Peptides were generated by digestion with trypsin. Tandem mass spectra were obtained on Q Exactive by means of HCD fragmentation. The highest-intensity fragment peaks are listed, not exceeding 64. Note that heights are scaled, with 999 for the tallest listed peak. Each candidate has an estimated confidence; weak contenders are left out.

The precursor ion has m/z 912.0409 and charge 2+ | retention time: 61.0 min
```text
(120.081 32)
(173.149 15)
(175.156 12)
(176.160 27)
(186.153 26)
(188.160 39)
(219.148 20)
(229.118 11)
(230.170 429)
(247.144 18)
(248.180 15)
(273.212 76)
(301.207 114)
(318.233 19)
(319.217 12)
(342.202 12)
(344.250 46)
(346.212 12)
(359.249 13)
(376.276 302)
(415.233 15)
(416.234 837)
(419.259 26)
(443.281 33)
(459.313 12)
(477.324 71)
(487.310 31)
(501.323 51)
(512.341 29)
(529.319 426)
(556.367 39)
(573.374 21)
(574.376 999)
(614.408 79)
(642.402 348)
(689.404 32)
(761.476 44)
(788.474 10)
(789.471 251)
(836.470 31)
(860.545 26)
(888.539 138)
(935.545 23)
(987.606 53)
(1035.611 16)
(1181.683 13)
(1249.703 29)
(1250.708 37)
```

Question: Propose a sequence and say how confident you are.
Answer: (tmt)-ADLIFVVFDPTK(tmt)
Match confidence: 99%

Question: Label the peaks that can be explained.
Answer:
120.081: imm(F)
219.148: internal FV-CO
229.118: internal DL
230.170: cleaved tag
247.144: internal FV
273.212: a1
301.207: b1
342.202: internal DLI
346.212: internal FVV
359.249: y1-NH3
376.276: y1
416.234: b2
459.313: y2-H2O
477.324: y2
501.323: a3
529.319: b3
556.367: y3-H2O
574.376: y3
614.408: a4
642.402: b4
689.404: y4
761.476: a5
789.471: b5
836.470: y5
860.545: a6
888.539: b6
935.545: y6
987.606: b7
1181.683: y8
1249.703: b9
1250.708: b9 M+1

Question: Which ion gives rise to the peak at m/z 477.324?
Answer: Identity of m/z 477.324: y2 - the last 2 residues (TK), charge 1+.

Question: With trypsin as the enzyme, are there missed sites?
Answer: None were missed.